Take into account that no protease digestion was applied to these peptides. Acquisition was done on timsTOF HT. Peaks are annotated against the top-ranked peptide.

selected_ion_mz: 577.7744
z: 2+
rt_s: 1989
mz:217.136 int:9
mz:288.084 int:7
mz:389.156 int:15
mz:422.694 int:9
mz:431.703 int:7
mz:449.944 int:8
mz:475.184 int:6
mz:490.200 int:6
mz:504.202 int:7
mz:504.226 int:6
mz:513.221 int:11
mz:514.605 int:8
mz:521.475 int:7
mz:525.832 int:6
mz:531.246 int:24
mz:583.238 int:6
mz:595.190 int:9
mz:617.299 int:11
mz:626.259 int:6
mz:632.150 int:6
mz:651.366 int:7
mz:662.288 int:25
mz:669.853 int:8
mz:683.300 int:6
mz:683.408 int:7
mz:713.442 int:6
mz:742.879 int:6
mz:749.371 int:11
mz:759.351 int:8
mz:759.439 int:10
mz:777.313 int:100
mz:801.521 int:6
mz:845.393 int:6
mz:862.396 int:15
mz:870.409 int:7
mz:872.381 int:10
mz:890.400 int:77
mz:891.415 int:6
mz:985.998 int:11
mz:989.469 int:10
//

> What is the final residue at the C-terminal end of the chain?
F, that is, phenylalanine.

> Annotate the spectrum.
b7^2 (389.156); b5 (531.246); b6 (662.288); b7 (777.313); b8-18 (872.381); b8 (890.400); b9 (989.469)

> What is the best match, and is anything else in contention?
DGTKEMDIVF (98%)

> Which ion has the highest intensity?
What appears at m/z 777.313 is b7, namely the first 7 residues (DGTKEMD), charge 1+.

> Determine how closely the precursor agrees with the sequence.
We calculate m/z 577.7735, so the error is +1.5 ppm.